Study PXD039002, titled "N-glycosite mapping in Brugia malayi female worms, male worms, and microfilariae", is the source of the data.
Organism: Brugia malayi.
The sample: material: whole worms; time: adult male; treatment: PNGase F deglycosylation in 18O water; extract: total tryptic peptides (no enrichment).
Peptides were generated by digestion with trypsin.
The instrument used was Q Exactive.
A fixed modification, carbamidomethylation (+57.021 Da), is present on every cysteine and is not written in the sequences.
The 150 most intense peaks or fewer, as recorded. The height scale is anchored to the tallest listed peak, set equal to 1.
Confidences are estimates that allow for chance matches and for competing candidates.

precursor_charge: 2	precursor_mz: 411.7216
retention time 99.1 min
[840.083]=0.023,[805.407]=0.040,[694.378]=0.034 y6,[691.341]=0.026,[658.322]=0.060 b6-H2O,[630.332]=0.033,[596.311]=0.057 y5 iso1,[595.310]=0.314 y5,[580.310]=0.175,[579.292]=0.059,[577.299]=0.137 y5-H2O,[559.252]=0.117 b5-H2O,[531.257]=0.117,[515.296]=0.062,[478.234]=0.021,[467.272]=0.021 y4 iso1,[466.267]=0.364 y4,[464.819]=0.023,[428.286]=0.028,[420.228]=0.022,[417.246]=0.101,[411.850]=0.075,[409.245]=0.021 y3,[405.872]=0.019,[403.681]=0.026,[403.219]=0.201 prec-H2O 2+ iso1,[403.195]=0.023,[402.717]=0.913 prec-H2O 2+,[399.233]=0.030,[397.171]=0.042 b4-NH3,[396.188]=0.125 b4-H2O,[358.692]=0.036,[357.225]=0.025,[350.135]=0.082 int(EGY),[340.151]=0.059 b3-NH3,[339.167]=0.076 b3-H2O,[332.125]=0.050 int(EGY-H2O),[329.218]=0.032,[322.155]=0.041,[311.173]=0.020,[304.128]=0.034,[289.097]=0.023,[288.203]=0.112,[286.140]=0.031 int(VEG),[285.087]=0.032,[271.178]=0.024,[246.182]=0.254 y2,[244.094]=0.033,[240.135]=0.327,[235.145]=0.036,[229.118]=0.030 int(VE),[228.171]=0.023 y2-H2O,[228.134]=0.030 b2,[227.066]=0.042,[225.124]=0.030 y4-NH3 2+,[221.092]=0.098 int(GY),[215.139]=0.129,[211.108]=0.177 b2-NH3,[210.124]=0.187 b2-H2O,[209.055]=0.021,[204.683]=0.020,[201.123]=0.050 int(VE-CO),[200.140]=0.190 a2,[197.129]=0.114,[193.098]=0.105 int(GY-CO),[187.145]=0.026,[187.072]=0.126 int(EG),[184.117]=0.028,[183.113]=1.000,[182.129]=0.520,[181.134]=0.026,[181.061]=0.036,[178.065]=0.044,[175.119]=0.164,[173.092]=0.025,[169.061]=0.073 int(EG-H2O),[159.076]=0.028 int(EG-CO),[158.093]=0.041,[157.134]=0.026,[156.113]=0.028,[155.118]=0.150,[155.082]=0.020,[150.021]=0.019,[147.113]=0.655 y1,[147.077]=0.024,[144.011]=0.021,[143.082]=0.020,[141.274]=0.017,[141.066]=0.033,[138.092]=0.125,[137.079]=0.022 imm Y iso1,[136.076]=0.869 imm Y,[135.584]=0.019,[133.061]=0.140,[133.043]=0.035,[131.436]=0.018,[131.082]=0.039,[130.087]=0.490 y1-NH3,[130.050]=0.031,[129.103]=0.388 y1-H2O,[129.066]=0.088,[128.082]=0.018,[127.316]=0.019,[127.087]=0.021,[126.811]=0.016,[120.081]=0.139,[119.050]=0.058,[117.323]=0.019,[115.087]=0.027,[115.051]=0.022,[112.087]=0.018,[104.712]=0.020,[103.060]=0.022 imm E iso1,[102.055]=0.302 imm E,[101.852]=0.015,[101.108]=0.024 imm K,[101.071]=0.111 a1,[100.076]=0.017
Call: QVEGYVK
Match confidence: 99%
Elemental formula: C37H59N9O12
Mass error: +0.4 ppm
Protein's organism: Brugia malayi
Neutral mass: 821.429 Da